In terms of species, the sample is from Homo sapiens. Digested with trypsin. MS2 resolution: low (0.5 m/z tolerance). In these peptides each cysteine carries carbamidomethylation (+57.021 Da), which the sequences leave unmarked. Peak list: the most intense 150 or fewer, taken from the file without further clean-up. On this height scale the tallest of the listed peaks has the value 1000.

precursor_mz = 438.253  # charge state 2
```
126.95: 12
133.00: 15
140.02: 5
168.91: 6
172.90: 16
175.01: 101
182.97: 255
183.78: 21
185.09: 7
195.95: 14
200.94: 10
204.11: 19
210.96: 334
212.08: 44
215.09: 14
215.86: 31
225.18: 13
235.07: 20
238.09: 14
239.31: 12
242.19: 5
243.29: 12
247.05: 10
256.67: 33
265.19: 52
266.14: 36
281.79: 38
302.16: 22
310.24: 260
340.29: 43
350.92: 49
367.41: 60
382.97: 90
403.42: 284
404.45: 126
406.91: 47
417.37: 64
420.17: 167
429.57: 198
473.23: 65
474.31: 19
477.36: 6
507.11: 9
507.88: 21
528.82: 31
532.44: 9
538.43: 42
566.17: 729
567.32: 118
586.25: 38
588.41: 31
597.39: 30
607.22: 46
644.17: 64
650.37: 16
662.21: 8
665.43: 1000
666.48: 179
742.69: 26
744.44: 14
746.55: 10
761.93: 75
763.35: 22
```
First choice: (+26)-LAVYIDR - moderate, 80%
Measured neutral mass: 874.491 Da
Peaks accounted for: 175.01 = y1 | 403.42 = y3 | 566.17 = y4 | 665.43 = y5 | 210.96 = b2 | 310.24 = b3 | 473.23 = b4 | 586.25 = b5 | 182.97 = a2 | 474.31 = b4 isotope | 567.32 = y4 isotope | 666.48 = y5 isotope